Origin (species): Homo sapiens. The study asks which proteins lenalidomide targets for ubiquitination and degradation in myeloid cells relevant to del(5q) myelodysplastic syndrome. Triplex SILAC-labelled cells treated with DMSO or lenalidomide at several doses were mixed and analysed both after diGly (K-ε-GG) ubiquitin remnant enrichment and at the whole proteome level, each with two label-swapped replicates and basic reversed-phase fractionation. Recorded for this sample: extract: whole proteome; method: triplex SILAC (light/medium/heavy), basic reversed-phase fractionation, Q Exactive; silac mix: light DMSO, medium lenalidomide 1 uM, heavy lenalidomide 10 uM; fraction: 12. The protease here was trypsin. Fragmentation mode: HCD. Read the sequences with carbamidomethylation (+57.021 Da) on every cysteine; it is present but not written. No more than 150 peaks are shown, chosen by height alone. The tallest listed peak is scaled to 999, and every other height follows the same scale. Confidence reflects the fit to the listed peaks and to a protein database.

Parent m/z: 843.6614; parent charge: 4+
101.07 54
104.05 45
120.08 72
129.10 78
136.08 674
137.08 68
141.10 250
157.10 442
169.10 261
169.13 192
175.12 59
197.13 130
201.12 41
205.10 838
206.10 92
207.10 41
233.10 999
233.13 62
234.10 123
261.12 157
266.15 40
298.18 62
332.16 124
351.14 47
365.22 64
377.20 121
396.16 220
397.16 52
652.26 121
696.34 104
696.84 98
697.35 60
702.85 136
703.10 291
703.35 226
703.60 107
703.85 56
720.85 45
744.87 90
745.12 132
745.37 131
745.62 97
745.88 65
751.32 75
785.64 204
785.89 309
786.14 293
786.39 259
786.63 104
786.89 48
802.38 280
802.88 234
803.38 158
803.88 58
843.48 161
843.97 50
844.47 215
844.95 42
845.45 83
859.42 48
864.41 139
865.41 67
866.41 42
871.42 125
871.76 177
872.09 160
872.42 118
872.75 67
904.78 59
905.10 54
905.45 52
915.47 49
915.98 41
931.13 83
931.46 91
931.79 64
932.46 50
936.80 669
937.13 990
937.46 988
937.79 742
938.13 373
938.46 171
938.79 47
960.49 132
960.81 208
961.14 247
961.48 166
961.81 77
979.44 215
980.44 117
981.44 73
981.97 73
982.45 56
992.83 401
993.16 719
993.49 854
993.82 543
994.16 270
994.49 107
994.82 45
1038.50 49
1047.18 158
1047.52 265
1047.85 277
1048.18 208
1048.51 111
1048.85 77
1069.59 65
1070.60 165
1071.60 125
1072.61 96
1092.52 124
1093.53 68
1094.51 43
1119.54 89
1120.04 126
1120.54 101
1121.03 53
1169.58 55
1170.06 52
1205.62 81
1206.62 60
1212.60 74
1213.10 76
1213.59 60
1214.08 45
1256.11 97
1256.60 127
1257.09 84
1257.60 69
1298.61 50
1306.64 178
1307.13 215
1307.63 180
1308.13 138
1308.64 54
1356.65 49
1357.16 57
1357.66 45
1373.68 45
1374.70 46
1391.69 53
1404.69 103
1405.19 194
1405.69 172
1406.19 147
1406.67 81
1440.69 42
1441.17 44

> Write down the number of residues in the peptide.
30 residues in total.

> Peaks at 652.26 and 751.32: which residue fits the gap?
Gap 99.06: valine (V), residue mass 99.07.

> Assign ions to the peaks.
175.12 y1 +R, 377.20 y3 +AM, 652.26 y5 +CD, 751.32 y6 +V, 864.41 y7 +L, 979.44 y8 +D, 1092.52 y9 +I, 1391.69 y12 +GNK, 696.34 y12++, 802.38 y14++ +PD, 1119.54 y19++, 1212.60 y21++ +SV, 1256.11 y22++ +S, 1306.64 y23++ +T, 871.42 y23+++, 1404.69 y25++ +PV, 936.80 y25+++, 960.49 y26+++ +A, 992.83 y27+++ +P, 744.87 y27++++, 1047.18 y28+++ +Y, 785.64 y28++++, 233.10 b2 +TM, 396.16 b3 +Y, 960.81 b26+++, 1373.68 y12-H2O, 981.97 b18-H2O++, 205.10 a2, 141.10 int. PA-CO, 169.10 int. PA, 169.13 int. PV-CO, 197.13 int. PV, 201.12 int. VT, 233.13 int. YP-CO, 261.12 int. YP, 266.15 int. PAP, 298.18 int. PVT, 332.16 int. YPA, 365.22 int. PAPV, 104.05 M immonium, 136.08 Y immonium, 137.08 Y immonium M+1, 206.10 a2 M+1, 234.10 b2 M+1, 397.16 b3 M+1, 696.84 y12++ M+1, 697.35 y12++ M+2, 745.12 y27++++ M+1, 745.37 y27++++ M+2, 745.62 y27++++ M+3, 785.89 y28++++ M+1, 786.14 y28++++ M+2, 786.39 y28++++ M+3, 802.88 y14++ M+1, 803.38 y14++ M+2, 803.88 y14++ M+3, 865.41 y7 M+1, 866.41 y7 M+2, 871.76 y23+++ M+1, 872.09 y23+++ M+2, 872.42 y23+++ M+3, 937.13 y25+++ M+1, 937.46 y25+++ M+2, 937.79 y25+++ M+3, 961.14 b26+++ M+1, 961.48 b26+++ M+2, 961.81 b26+++ M+3, 980.44 y8 M+1, 993.16 y27+++ M+1, 993.49 y27+++ M+2, 993.82 y27+++ M+3, 1047.52 y28+++ M+1, 1047.85 y28+++ M+2, 1048.18 y28+++ M+3, 1093.53 y9 M+1, 1120.04 y19++ M+1, 1120.54 y19++ M+2, 1213.10 y21++ M+1, 1213.59 y21++ M+2, 1256.60 y22++ M+1, 1257.09 y22++ M+2, 1257.60 y22++ M+3, 1405.19 y25++ M+1, 1405.69 y25++ M+2, 1406.19 y25++ M+3

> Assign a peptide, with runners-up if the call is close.
TMYPAPVTSSVYLSRDPDGNKIDLVCDAMR, probability 0.99